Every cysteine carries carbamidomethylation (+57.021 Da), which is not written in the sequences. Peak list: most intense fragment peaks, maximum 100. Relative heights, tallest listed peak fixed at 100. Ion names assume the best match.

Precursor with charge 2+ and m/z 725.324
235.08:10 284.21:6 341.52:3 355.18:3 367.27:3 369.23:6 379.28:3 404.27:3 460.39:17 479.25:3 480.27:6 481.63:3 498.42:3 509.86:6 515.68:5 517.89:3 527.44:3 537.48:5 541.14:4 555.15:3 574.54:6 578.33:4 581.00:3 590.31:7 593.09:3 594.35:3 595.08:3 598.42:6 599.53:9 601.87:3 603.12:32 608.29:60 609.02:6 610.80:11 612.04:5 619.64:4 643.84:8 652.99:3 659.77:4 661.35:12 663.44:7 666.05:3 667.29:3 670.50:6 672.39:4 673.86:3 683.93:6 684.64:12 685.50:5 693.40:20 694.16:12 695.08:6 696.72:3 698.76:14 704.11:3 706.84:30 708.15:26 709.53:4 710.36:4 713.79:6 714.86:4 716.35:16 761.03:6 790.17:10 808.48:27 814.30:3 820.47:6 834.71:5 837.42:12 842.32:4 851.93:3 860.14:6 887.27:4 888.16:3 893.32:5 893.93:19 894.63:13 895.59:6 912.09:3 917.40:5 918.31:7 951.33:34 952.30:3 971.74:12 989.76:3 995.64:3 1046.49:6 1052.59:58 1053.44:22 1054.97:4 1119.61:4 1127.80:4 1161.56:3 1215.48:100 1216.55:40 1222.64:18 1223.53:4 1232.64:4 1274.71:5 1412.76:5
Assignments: 1215.48 = y10; 608.29 = y10^2; 1216.55 = y10+i; 808.48 = y7; 716.35 = prec-H2O^2; 661.35 = y6; 971.74 = y8; 235.08 = b2; 599.53 = y10-H2O^2; 590.31 = y5; 1046.49 = b9; 917.40 = b8; 842.32 = b7-H2O; 479.25 = b4; 404.27 = y3
Rank 1: SM(ox)PFYFAGEQEK 99%
Molecular formula: C66H92N14O21S; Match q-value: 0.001; Protein match: Thioredoxin, putative (Tb04.1H19.870, Q584E2); Residues: 189-200; Taxon: Trypanosoma brucei; Order not fixed by the main ion series: S1-M2, P3-F4, Q10-K12

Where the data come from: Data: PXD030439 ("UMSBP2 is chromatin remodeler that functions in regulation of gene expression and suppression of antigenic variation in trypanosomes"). The analysed material came from Trypanosoma brucei. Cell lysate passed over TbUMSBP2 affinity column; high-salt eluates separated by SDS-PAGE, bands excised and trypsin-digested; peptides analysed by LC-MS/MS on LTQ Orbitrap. Sample conditions: material: cell lysate; treatment: affinity pull-down with TbUMSBP2 bait; extract: high-salt eluate, SDS-PAGE gel band, tryptic digest. Peptides were generated by digestion with trypsin. Spectra were acquired by CID fragmentation; the instrument was LTQ Orbitrap. Fragments were measured at unit resolution, so match them within 0.5 m/z.